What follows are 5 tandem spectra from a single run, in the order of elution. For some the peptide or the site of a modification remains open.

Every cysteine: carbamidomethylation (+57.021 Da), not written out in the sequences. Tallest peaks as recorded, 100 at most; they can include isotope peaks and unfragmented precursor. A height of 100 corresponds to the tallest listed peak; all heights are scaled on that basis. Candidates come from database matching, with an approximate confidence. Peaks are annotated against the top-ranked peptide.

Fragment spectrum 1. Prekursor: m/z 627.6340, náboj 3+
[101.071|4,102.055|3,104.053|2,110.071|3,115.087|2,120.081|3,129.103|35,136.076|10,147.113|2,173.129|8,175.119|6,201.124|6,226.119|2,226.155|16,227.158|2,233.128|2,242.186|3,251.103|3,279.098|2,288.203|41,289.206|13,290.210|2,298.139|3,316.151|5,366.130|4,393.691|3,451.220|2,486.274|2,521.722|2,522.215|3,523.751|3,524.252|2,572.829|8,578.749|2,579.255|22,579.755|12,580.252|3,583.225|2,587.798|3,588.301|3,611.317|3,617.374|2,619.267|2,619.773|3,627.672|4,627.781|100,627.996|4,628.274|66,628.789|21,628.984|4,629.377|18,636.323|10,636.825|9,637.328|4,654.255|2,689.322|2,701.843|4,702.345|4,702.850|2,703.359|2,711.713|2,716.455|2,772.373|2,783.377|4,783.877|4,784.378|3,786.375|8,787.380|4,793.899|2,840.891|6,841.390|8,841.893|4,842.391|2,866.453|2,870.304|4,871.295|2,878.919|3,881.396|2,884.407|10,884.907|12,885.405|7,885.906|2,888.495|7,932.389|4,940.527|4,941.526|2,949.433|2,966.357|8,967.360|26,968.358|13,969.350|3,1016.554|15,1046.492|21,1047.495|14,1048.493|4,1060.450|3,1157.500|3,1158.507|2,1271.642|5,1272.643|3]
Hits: no confident match
Observed mass: 1879.880 Da

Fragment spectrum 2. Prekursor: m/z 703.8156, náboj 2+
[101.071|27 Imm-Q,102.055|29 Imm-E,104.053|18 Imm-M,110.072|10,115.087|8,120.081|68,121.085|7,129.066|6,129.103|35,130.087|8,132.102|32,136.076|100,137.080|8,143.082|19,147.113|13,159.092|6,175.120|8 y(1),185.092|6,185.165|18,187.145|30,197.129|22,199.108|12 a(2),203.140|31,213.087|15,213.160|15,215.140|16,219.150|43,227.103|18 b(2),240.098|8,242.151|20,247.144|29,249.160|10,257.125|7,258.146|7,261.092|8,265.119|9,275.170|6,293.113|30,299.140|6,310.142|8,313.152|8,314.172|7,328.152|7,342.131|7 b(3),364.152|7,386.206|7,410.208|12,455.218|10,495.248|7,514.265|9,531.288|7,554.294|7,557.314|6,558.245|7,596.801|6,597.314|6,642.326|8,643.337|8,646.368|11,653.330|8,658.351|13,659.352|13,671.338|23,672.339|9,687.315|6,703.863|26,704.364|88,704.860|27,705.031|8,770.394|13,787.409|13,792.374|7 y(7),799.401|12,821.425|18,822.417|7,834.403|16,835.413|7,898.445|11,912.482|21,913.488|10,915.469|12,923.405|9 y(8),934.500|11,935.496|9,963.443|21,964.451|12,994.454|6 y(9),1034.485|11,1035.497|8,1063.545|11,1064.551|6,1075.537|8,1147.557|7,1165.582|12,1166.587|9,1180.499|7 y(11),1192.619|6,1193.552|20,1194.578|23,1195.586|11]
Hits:
  PEDAAMMQSAEAR (toss-up, 50%)
Observed mass: 1405.617 Da

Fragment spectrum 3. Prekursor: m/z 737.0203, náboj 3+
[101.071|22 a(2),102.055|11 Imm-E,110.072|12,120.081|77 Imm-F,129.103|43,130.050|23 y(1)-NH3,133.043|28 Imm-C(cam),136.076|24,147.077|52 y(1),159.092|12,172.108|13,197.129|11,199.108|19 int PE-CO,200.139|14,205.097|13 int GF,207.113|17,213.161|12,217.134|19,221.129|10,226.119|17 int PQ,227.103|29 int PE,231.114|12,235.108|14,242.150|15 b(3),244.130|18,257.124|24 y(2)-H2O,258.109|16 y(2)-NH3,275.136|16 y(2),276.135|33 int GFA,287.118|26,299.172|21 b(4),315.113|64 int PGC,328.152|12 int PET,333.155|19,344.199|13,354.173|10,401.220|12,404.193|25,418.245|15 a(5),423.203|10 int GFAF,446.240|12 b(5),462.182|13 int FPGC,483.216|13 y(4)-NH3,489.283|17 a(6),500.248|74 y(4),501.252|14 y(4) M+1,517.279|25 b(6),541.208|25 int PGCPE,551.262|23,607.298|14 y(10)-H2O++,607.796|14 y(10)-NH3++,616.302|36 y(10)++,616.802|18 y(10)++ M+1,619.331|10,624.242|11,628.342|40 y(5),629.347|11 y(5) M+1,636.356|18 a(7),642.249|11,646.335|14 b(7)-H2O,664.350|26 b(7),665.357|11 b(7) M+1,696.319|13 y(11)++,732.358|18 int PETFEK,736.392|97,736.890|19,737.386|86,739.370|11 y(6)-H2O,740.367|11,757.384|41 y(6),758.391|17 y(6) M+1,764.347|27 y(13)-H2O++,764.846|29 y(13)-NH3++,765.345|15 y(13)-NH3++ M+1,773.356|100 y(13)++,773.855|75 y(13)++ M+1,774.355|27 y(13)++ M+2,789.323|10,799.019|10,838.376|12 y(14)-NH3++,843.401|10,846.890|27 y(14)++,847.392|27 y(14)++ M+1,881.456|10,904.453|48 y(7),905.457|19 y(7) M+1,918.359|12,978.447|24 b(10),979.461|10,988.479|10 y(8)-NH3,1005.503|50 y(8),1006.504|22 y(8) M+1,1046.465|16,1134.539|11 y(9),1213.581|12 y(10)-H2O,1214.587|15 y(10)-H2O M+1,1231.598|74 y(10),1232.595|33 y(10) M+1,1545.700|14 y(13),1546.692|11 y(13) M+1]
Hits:
  GAIGFAFPGCPETFEKPQQQ (near certain, 99%)
Modifications: only the fixed ones | Observed mass: 2208.039 Da

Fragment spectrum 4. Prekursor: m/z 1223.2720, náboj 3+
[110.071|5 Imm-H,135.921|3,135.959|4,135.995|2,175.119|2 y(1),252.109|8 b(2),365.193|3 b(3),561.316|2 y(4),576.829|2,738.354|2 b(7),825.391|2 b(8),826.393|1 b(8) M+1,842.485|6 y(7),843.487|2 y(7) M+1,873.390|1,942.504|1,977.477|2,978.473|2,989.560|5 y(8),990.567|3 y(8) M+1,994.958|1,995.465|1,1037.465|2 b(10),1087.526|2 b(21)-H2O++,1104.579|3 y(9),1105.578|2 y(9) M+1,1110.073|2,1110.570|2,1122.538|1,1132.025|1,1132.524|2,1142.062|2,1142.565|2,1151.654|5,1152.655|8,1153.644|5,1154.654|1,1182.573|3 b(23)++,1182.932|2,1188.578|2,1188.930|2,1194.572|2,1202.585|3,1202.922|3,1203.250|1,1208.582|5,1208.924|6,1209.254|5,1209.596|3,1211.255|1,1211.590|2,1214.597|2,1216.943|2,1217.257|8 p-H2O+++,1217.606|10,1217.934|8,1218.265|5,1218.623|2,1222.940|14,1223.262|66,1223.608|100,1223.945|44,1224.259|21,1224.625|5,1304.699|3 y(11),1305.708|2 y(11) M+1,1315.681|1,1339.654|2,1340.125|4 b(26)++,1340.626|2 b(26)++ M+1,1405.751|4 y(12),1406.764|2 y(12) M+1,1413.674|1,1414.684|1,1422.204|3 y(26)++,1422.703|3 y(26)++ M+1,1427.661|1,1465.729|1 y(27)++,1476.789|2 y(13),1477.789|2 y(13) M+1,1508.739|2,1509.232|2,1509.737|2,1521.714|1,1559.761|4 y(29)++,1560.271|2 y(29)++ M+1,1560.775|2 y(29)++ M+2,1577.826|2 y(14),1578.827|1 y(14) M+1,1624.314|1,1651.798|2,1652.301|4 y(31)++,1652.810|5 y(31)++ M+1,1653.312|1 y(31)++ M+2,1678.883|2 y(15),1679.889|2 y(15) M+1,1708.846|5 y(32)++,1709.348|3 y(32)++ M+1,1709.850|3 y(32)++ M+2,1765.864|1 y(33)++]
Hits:
  HNIGQTSSPDIYHPQAGSVTTATSLDFPALSWLR (likely, 75%)
Observed mass: 3666.794 Da

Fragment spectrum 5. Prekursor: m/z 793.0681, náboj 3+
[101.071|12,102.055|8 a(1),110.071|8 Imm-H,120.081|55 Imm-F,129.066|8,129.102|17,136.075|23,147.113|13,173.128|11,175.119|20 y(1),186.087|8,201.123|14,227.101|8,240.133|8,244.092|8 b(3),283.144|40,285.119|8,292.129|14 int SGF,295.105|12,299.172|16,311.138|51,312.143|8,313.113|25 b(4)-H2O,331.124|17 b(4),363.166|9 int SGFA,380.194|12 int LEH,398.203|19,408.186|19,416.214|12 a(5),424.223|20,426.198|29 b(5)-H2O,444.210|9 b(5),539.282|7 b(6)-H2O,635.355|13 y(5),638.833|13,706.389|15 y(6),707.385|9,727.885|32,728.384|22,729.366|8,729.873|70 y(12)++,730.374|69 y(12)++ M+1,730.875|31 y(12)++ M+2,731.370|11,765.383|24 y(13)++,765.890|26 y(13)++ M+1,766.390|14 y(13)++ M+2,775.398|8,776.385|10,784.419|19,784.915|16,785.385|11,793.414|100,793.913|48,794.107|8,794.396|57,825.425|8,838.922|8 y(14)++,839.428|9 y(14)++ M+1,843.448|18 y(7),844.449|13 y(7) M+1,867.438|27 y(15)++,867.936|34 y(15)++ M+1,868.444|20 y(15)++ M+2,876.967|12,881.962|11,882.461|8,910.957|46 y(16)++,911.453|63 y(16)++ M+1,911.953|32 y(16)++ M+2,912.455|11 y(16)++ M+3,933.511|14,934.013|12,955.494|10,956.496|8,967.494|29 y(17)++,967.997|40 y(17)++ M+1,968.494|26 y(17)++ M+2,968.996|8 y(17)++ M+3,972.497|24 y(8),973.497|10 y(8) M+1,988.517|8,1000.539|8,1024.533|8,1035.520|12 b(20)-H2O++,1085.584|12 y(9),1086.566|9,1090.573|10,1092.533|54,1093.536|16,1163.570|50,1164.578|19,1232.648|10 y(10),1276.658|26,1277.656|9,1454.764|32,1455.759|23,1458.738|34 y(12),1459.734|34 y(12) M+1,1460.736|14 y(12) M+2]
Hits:
  EGGSILSGFAPEFLEHAFVVDR (near certain, 99%)
Modifications: none | Observed mass: 2376.182 Da

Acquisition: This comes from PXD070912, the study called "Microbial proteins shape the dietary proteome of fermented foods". Bead-beating lysis in 5% SDS, S-Trap digestion with trypsin, 1 µg peptides on 75 cm PepMap C18 nanoLC, 140 min gradient, Orbitrap Exploris 480 DDA top-15. Experimental condition: material: tempeh; extract: SDS lysate, S-Trap tryptic peptides. Peptides were generated by digestion with trypsin. Spectra were acquired by HCD fragmentation; the instrument was Orbitrap Exploris 480.